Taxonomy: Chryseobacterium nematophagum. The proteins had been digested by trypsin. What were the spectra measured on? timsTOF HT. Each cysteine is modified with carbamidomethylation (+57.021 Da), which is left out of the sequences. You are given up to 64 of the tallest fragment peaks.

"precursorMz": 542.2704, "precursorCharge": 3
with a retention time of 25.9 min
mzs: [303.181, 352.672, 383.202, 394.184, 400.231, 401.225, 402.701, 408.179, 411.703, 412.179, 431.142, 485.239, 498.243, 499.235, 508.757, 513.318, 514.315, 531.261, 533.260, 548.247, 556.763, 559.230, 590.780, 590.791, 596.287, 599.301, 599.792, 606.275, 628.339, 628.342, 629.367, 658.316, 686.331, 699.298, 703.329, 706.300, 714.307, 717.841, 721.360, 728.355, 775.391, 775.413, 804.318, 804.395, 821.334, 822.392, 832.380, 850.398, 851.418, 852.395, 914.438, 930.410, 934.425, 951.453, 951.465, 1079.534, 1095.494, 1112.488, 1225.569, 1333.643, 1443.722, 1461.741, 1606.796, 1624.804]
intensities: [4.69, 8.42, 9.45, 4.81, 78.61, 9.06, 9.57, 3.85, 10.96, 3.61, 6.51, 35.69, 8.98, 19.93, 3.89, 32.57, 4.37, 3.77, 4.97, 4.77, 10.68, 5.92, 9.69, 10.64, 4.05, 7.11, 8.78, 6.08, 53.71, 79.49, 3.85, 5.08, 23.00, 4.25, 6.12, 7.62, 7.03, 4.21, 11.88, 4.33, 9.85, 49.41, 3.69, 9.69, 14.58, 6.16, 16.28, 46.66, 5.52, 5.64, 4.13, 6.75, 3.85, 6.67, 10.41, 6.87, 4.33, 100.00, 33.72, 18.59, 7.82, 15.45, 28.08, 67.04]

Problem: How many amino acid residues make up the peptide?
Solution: Its length is 13 residues.

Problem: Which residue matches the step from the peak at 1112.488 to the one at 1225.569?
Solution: That is a gap of 113.081, so it matches leucine or isoleucine (L/I) (residue mass 113.084).

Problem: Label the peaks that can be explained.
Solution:
| m/z | ion |
|---|---|
| 303.181 | y2 |
| 400.231 | y3 |
| 513.318 | y4 |
| 628.342 | y5 |
| 775.413 | y6 |
| 1333.643 | y11 |
| 1461.741 | y12 |
| 721.360 | b6 |
| 850.398 | b7 |
| 499.235 | b8^2+ |
| 1112.488 | b9 |
| 1225.569 | b10 |
| 383.202 | y3-17 |
| 658.316 | y11-18^2+ |
| 1443.722 | y12-18 |
| 703.329 | b6-18 |
| 352.672 | b6-17^2+ |
| 832.380 | b7-18 |
| 1624.804 | parent |
| 431.142 | int GDEE |

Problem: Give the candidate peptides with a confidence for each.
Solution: YKKGDEEFDLPQR
Assignment confidence: 99%
Next best: -

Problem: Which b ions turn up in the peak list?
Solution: b6, b7, b8, b9 and b10.

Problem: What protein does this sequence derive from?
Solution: Dipeptidyl-peptidase (D1631_02790, A0A3M7TD27), residues 595 to 607; the same sequence is also encoded elsewhere (other genes: 1).

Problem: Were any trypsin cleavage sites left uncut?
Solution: After K2 and K3; 2 in total.

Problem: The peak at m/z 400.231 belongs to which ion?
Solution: The ion y3 accounts for m/z 400.231: the last 3 residues (PQR), charge 1+.